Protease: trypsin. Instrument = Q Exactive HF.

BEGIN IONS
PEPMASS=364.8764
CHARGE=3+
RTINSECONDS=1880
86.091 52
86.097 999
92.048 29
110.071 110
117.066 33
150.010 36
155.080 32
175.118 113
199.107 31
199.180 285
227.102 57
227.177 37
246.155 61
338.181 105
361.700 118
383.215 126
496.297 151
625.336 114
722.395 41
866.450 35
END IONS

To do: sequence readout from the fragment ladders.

The neutral mass calculated from the precursor m/z 364.8764 and charge 3+ is 1091.607 Da.

y series from the C-terminal end, starting value H2O + H+ (19.018):
y1 175.118: +156.100 = R
y2 246.155: +71.037 = A
y3 383.215: +137.060 = H
y4 496.297: +113.082 = L/I
y5 625.336: +129.039 = E
y6 722.395: +97.059 = P
y8 866.450: +144.055 = tentatively G + S, order unknown
Difference between MH+ and the last y ion: 226.16 = possibly L/I + L/I

Combined: (226.16 Da)(144.055 Da)PELHAR. These steps give only the mass of each gap. L = Leu or Ile.

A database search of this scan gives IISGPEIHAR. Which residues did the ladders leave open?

226.16: II, 226.168 by calculation
144.055: SG, 144.053 by calculation
The peptide's calculated mass is 1091.609 Da.

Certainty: 0.99
Fragment ions: immonium L/I = 86.097; immonium H = 110.071; internal-GP = 155.080; y1+ = 175.118; internal-PE-CO = 199.107; a2+ = 199.180; internal-PE = 227.102; b2+ = 227.177; y2+ = 246.155; y6++ = 361.700; y3+ = 383.215; y4+ = 496.297; y5+ = 625.336; y6+ = 722.395; y8+ = 866.450